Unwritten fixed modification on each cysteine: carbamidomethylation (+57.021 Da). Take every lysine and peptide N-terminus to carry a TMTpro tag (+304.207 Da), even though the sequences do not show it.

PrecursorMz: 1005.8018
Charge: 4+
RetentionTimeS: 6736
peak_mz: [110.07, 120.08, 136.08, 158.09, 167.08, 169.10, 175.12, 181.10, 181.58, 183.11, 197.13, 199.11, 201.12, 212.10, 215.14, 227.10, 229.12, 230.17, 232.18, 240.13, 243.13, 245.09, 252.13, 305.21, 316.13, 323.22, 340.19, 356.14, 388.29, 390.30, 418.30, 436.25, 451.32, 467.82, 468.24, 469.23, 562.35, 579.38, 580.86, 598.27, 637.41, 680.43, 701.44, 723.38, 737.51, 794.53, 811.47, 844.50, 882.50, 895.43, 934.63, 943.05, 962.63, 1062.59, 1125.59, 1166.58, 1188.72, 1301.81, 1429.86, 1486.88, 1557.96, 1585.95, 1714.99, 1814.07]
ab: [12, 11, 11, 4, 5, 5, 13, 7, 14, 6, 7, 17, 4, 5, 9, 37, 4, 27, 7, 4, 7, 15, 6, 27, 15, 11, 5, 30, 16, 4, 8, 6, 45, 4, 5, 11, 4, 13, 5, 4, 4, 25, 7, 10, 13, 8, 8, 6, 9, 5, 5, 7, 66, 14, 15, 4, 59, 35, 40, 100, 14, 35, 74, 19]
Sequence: KGPAPELQGVEVALAPEELELDPM(+15.99)AMTQK
Estimated confidence: 0.99
Modified residues: oxidation on M24
Chemical formula: C159[13C]21H298N36[15N]6O55S2
Calculated mass: 4019.1781 Da
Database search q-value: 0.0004
Annotated peaks: b9 1486.88, b11 1714.99, b4 962.63, b6 1188.72, y1 451.32, b8 1429.86, int. PE 227.10, b7 1301.81, b10 1585.95, int. PEE 356.14, whole tag 305.21, y3 680.43, b12 1814.07, int. PE-CO 199.11, int. PM(+15.99) 245.09, int. PM(+15.99)A 316.13, a10 1557.96, y7-CH4SO 1062.59, b1 737.51, y2 579.38, int. PEEL 469.23, int. EL-CO 215.14, y5 882.50, y4 811.47, b2 794.53, b13^2+ 943.05, int. EL 243.13, int. PA 169.10, a4 934.63, int. PELQ 468.24, int. PEL 340.19, int. VE-CO 201.12, y2-NH3 562.35, int. VE 229.12, int. PEELE 598.27

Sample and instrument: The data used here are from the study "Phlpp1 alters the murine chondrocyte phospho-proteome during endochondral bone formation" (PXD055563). Sample source (organism): Mus musculus. Sample conditions: material: chondrocytes; extract: total protein (unenriched); fraction: 01. Digestion was done with trypsin. Spectra were acquired on Orbitrap Fusion Lumos.